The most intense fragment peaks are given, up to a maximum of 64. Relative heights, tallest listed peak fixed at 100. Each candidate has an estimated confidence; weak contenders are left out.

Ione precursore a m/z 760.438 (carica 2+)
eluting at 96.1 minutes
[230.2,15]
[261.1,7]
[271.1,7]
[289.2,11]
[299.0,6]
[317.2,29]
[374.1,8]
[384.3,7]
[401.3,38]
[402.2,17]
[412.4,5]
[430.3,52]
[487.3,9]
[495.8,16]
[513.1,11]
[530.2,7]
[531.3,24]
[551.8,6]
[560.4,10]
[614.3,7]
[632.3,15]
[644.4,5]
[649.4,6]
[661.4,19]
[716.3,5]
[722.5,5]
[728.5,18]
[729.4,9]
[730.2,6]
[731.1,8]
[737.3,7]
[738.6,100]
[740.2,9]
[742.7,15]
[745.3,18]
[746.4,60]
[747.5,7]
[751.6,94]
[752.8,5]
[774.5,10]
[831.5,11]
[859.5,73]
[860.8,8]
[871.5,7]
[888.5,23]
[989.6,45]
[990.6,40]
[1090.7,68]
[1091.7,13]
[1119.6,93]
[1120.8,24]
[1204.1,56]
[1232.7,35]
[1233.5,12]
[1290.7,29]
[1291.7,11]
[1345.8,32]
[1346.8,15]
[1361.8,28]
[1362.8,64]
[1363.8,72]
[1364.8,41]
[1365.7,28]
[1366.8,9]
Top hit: [+229.1629]-SLTTNIMEILR
Posterior probability: 0.99
Other possibilities: n/a
Mods: a TMT 6/10/11-plex tag on the N-terminus
Molecular formula: C63[13C]4H119N16[15N]O20S
Monoisotopic mass: 1518.8643 Da
Cleavages seen: 10 of 10
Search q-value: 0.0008
Organism: Homo sapiens
Termini: one end was not made by the enzyme
Residues whose order the peaks leave open: none
Assignments: y3 = 401.3; y4 = 530.2; y5 = 661.4; y6 = 774.5; y7 = 888.5; y8 = 989.6; y8^2 = 495.8; y9 = 1090.7; b1 = 317.2; b2 = 430.3; b3 = 531.3; b4 = 632.3; b5 = 746.4; b6 = 859.5; b8 = 1119.6; b9 = 1232.7; b10 = 1345.8; y2-NH3 = 271.1; y3-NH3 = 384.3; y5-NH3 = 644.4; y7-NH3 = 871.5; b2-H2O = 412.4; b4-H2O = 614.3; b5-H2O = 728.5; a1 = 289.2; a6 = 831.5; precursor-H2O^2 = 751.6; b5+i = 747.5; y9+i = 1091.7; b8+i = 1120.8; b9+i = 1233.5; b10+i = 1346.8

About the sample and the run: The sample derives from Homo sapiens. Recorded for this sample: material: bronchoalveolar lavage fluid supernatant; mixed groups: active TB pretreatment and end of treatment in one TMT set; extract: albumin and IgG depleted, C18 StageTip fractionated peptides; fraction: fraction 8. The enzyme used for digestion was trypsin. The peptide ions were fragmented by CID; the mass spectrometer was Orbitrap Fusion Lumos. The fragment scans are low resolution (about ±0.5 m/z).